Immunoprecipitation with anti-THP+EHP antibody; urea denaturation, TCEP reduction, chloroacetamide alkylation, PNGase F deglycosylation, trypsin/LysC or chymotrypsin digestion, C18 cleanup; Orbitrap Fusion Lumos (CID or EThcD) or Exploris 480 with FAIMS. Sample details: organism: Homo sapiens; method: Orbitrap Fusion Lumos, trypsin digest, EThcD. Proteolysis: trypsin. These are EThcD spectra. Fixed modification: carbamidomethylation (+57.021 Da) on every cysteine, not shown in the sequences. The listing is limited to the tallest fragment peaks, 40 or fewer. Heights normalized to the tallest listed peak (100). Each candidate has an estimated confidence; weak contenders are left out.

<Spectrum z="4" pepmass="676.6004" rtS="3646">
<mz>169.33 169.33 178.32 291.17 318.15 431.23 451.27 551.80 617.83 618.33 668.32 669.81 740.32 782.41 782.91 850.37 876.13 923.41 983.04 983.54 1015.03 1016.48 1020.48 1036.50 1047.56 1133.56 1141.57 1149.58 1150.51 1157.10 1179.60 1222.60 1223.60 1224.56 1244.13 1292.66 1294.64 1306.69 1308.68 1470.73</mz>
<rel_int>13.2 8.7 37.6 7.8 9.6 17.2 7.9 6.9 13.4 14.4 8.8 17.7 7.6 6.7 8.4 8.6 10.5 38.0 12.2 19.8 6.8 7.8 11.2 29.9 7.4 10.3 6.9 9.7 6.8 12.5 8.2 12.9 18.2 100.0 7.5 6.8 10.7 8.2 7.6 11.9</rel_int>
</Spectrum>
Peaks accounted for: 740.32 z6 | 617.83 z10(2+) | 782.41 z13(2+) | 1157.10 z20(2+) | 1141.57 c10 | 1470.73 c13 | 983.04 c17(2+) | 1047.56 c18(2+) | 1179.60 c20(2+) | 1244.13 c21(2+) | 668.32 b12-NH3(2+) | 618.33 z10(2+) 13C | 782.91 z13(2+) 13C | 983.54 c17(2+) 13C
Plausible peptides:
  M(+15.99)QVNISGHQLEVTKPLREYTESK [90%]
Mods: oxidation on M1; Elemental formula: C116H191N33O39S; Monoisotopic mass: 2702.3698 Da; Cleavages seen: 7 of 22; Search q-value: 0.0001; Residues whose order the peaks leave open: M1-V3, N4-L10, E11-T13, K14-R17, Y19-T20, S22-K23
Apparently also in the isolation window: GM(+15.99)ILGMEDTVSGK, charge 2, m/z 677.32; its peaks: 291.17 y3 | 318.15 b3 | 431.23 b4 | 923.41 y9 | 1036.50 y10 | 1149.58 y11 | 1150.51 b11